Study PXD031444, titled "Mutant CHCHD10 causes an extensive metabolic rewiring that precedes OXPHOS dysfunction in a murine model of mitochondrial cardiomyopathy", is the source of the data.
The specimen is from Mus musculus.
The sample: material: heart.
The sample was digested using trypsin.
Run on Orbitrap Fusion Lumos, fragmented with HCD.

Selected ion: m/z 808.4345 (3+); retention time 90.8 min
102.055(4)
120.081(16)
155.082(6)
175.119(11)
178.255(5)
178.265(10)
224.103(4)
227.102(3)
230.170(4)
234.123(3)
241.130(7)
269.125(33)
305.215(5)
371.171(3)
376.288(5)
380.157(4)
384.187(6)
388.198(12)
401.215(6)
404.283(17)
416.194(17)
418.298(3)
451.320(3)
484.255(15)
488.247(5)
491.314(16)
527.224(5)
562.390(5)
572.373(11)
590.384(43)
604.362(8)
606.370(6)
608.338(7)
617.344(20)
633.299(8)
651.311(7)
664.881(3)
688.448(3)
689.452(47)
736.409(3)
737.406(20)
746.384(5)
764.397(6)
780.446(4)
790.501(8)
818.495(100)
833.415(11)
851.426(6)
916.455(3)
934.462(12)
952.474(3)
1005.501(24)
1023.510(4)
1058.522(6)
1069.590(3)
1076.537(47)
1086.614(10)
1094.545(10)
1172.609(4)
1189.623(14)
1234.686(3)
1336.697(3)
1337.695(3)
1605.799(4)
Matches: no peptide assigned